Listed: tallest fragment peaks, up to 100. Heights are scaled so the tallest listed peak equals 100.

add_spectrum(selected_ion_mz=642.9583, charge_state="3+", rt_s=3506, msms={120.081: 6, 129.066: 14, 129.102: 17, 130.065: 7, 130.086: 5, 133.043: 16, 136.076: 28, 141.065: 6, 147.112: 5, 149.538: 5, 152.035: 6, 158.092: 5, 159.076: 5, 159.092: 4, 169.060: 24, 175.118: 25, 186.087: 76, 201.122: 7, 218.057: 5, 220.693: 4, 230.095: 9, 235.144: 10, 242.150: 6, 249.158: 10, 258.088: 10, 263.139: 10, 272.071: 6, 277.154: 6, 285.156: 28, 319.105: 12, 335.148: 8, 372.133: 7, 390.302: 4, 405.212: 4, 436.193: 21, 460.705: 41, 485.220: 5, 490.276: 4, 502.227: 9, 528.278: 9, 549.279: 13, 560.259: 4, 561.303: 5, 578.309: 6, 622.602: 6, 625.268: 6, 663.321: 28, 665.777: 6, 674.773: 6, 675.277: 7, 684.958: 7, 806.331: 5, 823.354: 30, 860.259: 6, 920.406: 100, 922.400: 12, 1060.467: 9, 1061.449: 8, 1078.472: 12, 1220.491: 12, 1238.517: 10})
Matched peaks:
* 175.118 = y1
* 335.148 = y2
* 436.193 = y3
* 549.279 = y4
* 663.321 = y5
* 823.354 = y6
* 920.406 = y7
* 460.705 = y7 2+
* 1078.472 = y9
* 1238.517 = y10
* 186.087 = b2
* 285.156 = b3
* 561.303 = b5
* 806.331 = y6-NH3
* 502.227 = y8-H2O 2+
* 1060.467 = y9-H2O
* 1061.449 = y9-NH3
* 1220.491 = y10-H2O
* 674.773 = y11-H2O 2+
* 675.277 = y11-NH3 2+
* 169.060 = b2-NH3
* 158.092 = a2
* 141.065 = internal GT-H2O
* 159.076 = internal GT
* 218.057 = internal C[+57.0215]G
* 230.095 = internal PC[+57.0215]-CO
* 235.144 = internal VY-CO
* 242.150 = internal LQ
* 249.158 = internal YL-CO
* 258.088 = internal PC[+57.0215]
* 263.139 = internal VY
* 277.154 = internal YL
* 319.105 = internal C[+57.0215]GT
* 372.133 = internal PC[+57.0215]N
* 405.212 = internal YLQ
* 133.043 = imm(C(cam))
* 136.076 = imm(Y)
Leading candidate: GQVYLQC[+57.0215]GTPC[+57.0215]NLTC[+57.0215]R
Confidence in the match: near certain, 99%
Runners-up: nothing close
Molecular formula: C78H127N25O26S3
Precursor mass error: -0.8 ppm
Explained intensity: 80%
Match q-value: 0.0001
Protein's organism: Homo sapiens
Precursor neutral mass: 1925.853 Da
Residues the ladder does not order: G1-Q2, Y4-L5, G8-T9

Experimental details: The sample was prepared from Homo sapiens. The sample: material: L-PRF conditioned medium; extract: conditioned medium, 3 kDa ultrafiltration. The proteins underwent trypsin digestion. Spectra were acquired by HCD fragmentation; the instrument was LTQ Orbitrap Elite.